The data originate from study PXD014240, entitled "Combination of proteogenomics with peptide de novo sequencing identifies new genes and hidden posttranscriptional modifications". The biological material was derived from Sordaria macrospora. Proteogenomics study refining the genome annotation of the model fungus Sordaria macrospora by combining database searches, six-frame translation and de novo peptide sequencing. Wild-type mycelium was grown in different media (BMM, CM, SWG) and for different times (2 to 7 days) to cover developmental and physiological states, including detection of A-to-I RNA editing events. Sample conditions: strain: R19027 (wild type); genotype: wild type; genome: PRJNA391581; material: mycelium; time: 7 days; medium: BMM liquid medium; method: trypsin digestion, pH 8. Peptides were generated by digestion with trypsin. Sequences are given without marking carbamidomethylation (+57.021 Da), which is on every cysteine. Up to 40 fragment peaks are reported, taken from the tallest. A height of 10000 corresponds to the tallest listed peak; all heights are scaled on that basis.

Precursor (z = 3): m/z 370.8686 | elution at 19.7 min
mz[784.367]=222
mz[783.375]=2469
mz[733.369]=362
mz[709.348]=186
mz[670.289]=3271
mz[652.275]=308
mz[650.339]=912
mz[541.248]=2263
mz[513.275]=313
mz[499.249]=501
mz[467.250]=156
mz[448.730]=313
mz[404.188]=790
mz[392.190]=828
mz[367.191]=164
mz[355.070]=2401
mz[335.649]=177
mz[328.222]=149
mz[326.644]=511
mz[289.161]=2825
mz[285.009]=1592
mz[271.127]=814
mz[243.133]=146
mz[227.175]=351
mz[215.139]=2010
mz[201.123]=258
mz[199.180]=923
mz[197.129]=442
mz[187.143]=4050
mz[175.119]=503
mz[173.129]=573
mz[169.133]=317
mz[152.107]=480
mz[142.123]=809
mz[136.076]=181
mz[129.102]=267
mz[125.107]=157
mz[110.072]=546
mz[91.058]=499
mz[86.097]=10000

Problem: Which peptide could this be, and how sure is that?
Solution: LTLLEHDNR
Probability: 99%

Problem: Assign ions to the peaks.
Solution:
L/I immonium: 86.10
H immonium: 110.07
y1: 175.12
a2: 187.14
b2-18: 197.13
internal LL-28: 199.18
b2: 215.14
internal LL: 227.18
internal LE: 243.13
y4^2: 271.13
y2: 289.16
y5-18^2: 326.64
b3: 328.22
y5^2: 335.65
y6^2: 392.19
y3: 404.19
y7^2: 448.73
y4: 541.25
y5-18: 652.28
y5: 670.29
y6: 783.38

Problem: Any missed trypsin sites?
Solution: Count: 0.

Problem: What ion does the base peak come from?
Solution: m/z 86.097 corresponds to L/I immonium, i.e. the immonium ion of leucine or isoleucine.